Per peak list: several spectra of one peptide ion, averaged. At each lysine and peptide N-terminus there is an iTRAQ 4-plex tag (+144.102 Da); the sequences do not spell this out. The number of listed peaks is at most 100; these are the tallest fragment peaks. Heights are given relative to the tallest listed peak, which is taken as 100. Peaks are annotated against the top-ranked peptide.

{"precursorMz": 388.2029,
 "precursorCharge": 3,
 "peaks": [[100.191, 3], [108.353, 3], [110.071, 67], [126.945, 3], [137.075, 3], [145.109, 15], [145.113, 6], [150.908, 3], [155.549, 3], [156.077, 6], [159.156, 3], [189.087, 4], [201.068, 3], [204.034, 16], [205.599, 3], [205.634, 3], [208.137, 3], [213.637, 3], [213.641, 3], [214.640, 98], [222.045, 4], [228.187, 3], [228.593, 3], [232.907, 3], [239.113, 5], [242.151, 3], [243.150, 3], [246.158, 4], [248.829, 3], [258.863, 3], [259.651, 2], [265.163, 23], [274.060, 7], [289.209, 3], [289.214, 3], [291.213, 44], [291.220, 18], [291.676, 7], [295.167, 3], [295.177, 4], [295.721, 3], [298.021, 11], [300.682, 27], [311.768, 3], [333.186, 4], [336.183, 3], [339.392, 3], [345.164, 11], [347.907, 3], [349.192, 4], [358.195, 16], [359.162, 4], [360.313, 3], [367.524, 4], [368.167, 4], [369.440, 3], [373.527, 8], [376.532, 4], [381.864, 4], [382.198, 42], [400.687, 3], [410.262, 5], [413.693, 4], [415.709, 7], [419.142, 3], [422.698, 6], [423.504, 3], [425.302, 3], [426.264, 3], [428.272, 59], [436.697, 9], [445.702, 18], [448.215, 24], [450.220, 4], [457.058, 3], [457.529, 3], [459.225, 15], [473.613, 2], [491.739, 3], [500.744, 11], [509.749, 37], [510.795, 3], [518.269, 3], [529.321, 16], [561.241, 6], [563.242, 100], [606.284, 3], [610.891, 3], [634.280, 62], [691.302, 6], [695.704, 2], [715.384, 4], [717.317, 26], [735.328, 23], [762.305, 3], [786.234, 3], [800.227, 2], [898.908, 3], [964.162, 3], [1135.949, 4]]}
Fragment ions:
| m/z | ion |
|---|---|
| 563.242 | b4 |
| 214.640 | y2^2 |
| 110.071 | imm. H |
| 634.280 | b5 |
| 428.272 | y2 |
| 291.213 | y1 |
| 382.198 | precursor-H2O^3 |
| 300.682 | y4^2 |
| 717.317 | b6-H2O |
| 448.215 | b3 |
| 265.163 | y3^2 |
| 735.328 | b6 |
| 358.195 | y5^2 |
| 529.321 | y3 |
| 145.109 | tag ion |
| 459.225 | y7^2 |
| 436.697 | b7^2 |
| 291.676 | y4-H2O^2 |
| 415.709 | y6^2 |
| 410.262 | y2-H2O |
| 239.113 | internal-TH |
| 349.192 | y5-H2O^2 |
| 450.220 | y7-H2O^2 |
| 246.158 | b1 |
| 715.384 | y5 |
| 333.186 | b2 |
| 606.284 | a5 |
Best hit: TSDDATHK - 0.99
Mods: only the fixed ones
Elemental formula: C42[13C]6H79N13[15N]2O18
Protein: Surface protein P113 (P113, Q8ILP3)
Location: 734-741
Taxon: Plasmodium falciparum

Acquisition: Sample source (organism): Plasmodium falciparum. Fragmentation | HCD.